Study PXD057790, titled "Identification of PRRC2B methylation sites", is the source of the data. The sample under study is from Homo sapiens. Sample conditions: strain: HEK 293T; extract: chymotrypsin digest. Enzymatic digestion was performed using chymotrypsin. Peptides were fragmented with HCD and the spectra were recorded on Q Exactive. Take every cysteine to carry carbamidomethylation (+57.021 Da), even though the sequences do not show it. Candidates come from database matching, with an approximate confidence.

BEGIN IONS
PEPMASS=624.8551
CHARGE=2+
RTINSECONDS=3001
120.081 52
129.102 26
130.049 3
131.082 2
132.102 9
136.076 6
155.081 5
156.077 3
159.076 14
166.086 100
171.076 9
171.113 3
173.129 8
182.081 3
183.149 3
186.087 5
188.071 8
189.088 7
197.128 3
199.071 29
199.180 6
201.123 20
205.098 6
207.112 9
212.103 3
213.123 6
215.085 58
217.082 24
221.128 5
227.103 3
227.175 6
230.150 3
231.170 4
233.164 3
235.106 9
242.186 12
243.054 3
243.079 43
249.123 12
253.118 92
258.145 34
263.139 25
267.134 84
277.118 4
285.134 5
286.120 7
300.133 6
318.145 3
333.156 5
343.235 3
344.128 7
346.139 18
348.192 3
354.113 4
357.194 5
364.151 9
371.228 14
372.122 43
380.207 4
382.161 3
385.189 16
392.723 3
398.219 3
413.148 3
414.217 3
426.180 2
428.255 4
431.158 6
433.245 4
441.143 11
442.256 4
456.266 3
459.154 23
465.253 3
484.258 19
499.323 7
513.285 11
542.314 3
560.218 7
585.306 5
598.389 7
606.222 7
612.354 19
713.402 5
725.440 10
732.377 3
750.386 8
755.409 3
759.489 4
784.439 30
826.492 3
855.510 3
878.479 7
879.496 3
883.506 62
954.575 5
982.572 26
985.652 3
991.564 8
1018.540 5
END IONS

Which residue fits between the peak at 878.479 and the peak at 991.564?
They sit 113.085 apart, and that matches leucine or isoleucine (L/I) (residue mass 113.084).

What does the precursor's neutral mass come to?
Applying (m/z − 1.00728) × 2 yields 1247.696 Da.

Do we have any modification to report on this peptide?
Nope.

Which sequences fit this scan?
TGVLKPGMVVTF
Estimated confidence: high, 99%
Also possible: none in contention

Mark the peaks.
{"y1": 166.086, "y2": 267.134, "b9": 883.506, "imm(F)": 120.081, "b3": 258.145, "b8": 784.439, "b10": 982.572, "internal PGMVV": 484.258, "internal PGMV": 385.189, "b4": 371.228, "b2": 159.076, "y2-H2O": 249.123, "y7": 750.386, "y9": 991.564, "internal PGM": 286.120, "b5": 499.323, "y8": 878.479, "a10": 954.575, "internal PGMVVT": 585.306, "b9^2": 442.256, "b11^2": 542.314, "internal KPGM": 414.217, "a3": 230.150, "y3-H2O": 348.192, "a4": 343.235, "y7-H2O": 732.377, "b8^2": 392.723, "a9": 855.510, "a2": 131.082}

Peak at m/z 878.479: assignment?
The identity of the m/z 878.479 peak is y8: the last 8 residues (KPGMVVTF), charge 1+.

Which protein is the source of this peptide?
Elongation factor 1-alpha 1 (EEF1A1, P68104), residues 269 to 280; the same sequence is also encoded elsewhere (other genes: 1).

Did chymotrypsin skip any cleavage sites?
1 skipped, after L4.